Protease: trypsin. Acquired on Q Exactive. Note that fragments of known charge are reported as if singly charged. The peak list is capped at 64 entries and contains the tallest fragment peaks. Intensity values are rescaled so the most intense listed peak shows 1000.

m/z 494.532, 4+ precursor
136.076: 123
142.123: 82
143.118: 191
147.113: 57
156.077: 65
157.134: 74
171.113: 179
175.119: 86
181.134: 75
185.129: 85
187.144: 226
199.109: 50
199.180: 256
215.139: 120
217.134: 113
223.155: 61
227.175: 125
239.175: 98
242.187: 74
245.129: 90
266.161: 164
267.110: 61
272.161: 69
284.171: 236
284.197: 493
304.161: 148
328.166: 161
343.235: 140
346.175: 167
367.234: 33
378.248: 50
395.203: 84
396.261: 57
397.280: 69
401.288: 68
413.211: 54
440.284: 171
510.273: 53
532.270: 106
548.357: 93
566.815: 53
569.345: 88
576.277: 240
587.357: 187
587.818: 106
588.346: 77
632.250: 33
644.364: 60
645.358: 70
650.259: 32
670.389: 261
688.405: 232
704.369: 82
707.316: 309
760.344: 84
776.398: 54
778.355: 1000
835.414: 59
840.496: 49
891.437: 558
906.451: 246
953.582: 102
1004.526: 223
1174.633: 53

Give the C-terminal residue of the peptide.
K = lysine.

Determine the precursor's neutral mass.
Multiplying (m/z − 1.00728) by 4 gives a neutral mass of 1974.099 Da.

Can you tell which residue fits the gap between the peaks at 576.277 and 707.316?
A residue mass of 131.040, that of methionine (M), matches the observed gap of 131.039.

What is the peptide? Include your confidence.
KLTPFTLGLLIAMYEHK - confident, 99%

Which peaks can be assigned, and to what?
136.076 -> imm(Y), 143.118 -> internal-LG-CO, 147.113 -> y1, 157.134 -> internal-IA-CO, 171.113 -> internal-LG, 185.129 -> internal-IA, 187.144 -> internal-LT-CO, 199.109 -> internal-TP, 199.180 -> internal-LL-CO, 215.139 -> internal-LT, 217.134 -> internal-PF-CO, 227.175 -> internal-LL, 242.187 -> b2, 245.129 -> internal-PF, 266.161 -> y2-H2O, 267.110 -> internal-EH, 272.161 -> internal-TLG, 284.171 -> y2, 284.197 -> internal-LGL, 328.166 -> internal-TPF-H2O, 343.235 -> b3, 346.175 -> internal-TPF, 395.203 -> y3-H2O, 397.280 -> internal-LGLL, 413.211 -> y3, 440.284 -> b4, 569.345 -> b5-H2O, 576.277 -> y4, 587.357 -> b5, 587.818 -> y10(2+), 644.364 -> y11(2+), 670.389 -> b6-H2O, 688.405 -> b6, 707.316 -> y5, 760.344 -> y6-H2O, 778.355 -> y6, 840.496 -> b8-H2O, 891.437 -> y7, 953.582 -> b9-H2O, 1004.526 -> y8, 1174.633 -> y10

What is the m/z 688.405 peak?
Assignment for m/z 688.405: b6, i.e. the first 6 residues (KLTPFT), charge 1+.

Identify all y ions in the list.
y1, y2, y3, y4, y5, y6, y7, y8, y10 and y11.